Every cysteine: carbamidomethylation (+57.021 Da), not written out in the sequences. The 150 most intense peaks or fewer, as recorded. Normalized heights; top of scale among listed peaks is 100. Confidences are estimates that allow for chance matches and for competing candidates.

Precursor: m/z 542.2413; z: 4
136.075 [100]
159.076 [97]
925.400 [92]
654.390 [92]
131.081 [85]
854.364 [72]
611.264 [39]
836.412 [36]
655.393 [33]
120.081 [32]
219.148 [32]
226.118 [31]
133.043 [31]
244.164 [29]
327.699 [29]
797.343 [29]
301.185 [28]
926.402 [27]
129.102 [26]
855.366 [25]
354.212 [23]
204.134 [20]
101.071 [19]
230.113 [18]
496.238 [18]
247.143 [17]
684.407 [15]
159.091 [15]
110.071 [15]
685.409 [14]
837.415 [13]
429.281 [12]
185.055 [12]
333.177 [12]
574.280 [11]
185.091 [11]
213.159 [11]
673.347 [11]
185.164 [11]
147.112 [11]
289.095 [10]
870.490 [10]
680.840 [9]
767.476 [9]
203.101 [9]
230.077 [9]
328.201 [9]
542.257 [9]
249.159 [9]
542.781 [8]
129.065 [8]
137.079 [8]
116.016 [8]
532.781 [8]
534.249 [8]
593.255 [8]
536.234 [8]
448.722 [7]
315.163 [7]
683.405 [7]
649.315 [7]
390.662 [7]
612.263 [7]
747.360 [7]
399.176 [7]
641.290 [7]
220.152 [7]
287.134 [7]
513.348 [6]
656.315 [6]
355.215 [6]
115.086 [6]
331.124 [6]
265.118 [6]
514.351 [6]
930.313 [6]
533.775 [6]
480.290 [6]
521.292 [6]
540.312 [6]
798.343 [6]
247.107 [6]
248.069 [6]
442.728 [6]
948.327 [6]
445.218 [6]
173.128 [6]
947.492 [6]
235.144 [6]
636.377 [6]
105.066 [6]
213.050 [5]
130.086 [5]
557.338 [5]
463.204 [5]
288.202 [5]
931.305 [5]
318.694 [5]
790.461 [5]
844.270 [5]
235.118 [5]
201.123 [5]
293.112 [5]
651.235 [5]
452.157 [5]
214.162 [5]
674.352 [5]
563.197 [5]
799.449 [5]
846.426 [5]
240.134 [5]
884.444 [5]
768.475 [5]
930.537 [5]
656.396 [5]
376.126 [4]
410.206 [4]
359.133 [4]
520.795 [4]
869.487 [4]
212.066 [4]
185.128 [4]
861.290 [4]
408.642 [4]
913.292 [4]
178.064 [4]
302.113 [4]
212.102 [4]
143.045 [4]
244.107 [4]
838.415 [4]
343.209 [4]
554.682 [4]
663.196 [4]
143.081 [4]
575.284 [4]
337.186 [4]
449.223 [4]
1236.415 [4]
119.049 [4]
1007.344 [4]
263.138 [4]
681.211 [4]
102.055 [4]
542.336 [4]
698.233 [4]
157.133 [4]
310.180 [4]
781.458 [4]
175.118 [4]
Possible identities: {"DNDDHTYSCQYLPQKPGK": "confident"}
Calculated mass: 2164.9484 Da; Precursor mass error: -5.7 ppm; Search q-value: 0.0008; From protein: Filamin-A-like (LOC116305872, A0A6P8IWE9); Location: 319-336; Neutral mass: 2164.936 Da
Identified fragments:
* 136.075 = Y immonium
* 654.390 = y6
* 655.393 = y6 isotope
* 133.043 = C(cam) immonium
* 327.699 = y6^2
* 301.185 = y3
* 129.102 = y1-H2O
* 354.212 = int PQK
* 204.134 = y2
* 101.071 = Q immonium
* 110.071 = H immonium
* 429.281 = y4
* 147.112 = y1
* 767.476 = y7
* 230.077 = b2
* 328.201 = y6^2 isotope
* 137.079 = Y immonium isotope
* 355.215 = int PQK isotope
* 930.313 = b8-H2O
* 521.292 = y9-NH3^2
* 540.312 = y5-NH3
* 948.327 = b8
* 213.050 = b2-NH3
* 130.086 = y1-NH3
* 557.338 = y5
* 844.270 = b7-NH3
* 452.157 = int CQY
* 768.475 = y7 isotope
* 930.537 = y8
* 656.396 = y6 2nd isotope
* 376.126 = int SCQ
* 212.066 = b2-H2O
* 861.290 = b7
* 554.682 = b9^2
* 1236.415 = b10
* 681.211 = b6-NH3
* 698.233 = b6

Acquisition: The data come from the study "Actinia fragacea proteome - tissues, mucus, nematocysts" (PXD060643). Origin (species): Actinia fragacea. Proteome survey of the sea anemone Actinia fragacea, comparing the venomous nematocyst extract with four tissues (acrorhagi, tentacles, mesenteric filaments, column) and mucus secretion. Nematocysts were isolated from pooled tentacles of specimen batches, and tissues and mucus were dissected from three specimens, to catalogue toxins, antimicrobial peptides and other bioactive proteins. The protease here was trypsin. Recorded with HCD fragmentation (instrument: Q Exactive HF).